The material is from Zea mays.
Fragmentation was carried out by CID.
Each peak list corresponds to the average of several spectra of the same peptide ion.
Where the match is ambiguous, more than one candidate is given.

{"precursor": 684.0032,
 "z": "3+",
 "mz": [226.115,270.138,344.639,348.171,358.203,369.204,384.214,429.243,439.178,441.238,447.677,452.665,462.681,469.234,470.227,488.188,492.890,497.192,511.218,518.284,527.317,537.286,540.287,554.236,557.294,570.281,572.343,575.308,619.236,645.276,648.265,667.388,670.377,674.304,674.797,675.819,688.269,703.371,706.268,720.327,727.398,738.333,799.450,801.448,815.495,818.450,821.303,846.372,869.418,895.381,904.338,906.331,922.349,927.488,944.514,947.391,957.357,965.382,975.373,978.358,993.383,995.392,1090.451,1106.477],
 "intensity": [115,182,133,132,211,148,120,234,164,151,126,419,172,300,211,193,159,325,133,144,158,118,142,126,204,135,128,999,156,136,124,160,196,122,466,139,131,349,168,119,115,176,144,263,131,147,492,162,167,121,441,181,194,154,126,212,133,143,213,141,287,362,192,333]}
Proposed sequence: PQDMFSDTAIQLQPIFAQ
Est. probability: 0.99
Modified residues: none
Formula: C92H140N22O29S
Explained intensity: 36%
Bonds covered: 9 of 17
Annotation: 226.115 b2, 358.203 internal PIF, 429.243 internal PIFA, 575.308 y5, 619.236 b5, 688.269 b6-H2O, 703.371 y6, 706.268 b6, 821.303 b7, 904.338 b8-H2O, 922.349 b8, 927.488 y8-NH3, 944.514 y8, 965.382 a9, 975.373 b9-H2O, 993.383 b9, 1106.477 b10